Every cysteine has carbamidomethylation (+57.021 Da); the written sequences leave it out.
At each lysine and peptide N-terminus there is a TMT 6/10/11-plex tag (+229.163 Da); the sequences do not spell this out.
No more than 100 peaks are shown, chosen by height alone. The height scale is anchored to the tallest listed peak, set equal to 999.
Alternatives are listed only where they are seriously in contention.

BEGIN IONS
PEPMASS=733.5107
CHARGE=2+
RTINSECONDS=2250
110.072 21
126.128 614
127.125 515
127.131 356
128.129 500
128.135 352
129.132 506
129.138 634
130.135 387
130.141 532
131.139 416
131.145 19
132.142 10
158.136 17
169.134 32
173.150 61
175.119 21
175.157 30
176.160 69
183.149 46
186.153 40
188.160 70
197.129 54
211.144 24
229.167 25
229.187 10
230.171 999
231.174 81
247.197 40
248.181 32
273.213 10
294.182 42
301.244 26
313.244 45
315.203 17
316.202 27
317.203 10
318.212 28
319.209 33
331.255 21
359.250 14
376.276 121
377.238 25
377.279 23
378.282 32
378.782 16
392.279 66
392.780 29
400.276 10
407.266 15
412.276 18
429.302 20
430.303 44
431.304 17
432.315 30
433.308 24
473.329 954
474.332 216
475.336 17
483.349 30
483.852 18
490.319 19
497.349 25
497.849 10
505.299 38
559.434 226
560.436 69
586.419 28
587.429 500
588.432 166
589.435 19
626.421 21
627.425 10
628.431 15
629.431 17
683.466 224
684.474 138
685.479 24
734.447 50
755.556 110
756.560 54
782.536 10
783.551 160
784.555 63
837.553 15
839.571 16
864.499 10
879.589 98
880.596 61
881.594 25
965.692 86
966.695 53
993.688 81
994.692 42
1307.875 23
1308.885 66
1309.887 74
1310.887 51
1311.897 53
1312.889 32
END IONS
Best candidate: KPVPIPK (fairly high)
Modifications: only the fixed ones
Elemental formula: C62[13C]12H127N12[15N]3O14
Theoretical neutral mass: 1465.0001 Da
Mass error: +4.6 ppm
Share of listed intensity explained: 86%
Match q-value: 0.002
Residues the ladder does not order: none
Fragment ions: 126.128 tag reporter, 127.125 tag reporter, 127.131 tag reporter, 128.129 tag reporter, 128.135 tag reporter, 129.132 tag reporter, 129.138 tag reporter, 130.135 tag reporter, 130.141 tag reporter, 131.139 tag reporter, 131.145 tag reporter, 132.142 tag reporter+i, 169.134 internal PV-CO, 183.149 internal PI-CO, 197.129 internal PV, 211.144 internal PI, 230.171 tag ion, 231.174 tag ion+i, 294.182 internal PVP, 359.250 y1-NH3, 376.276 y1, 377.279 y1+i, 407.266 internal PVPI, 473.329 y2, 474.332 y2+i, 475.336 y2+2i, 497.349 b5^2, 497.849 b5^2+i, 559.434 a1, 560.436 a1+i, 586.419 y3, 587.429 b1, 588.432 b1+i, 589.435 b1+2i, 683.466 y4, 684.474 y4+i, 685.479 y4+2i, 755.556 a3, 756.560 a3+i, 782.536 y5, 783.551 b3, 784.555 b3+i, 879.589 y6, 880.596 y6+i, 881.594 y6+2i, 965.692 a5, 966.695 a5+i, 993.688 b5, 994.692 b5+i

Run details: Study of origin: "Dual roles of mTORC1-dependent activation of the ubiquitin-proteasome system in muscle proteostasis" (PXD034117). The sample under study is from Mus musculus. Sample conditions: material: skeletal muscle. The digestion used trypsin. Tandem mass spectra were obtained on Q Exactive HF.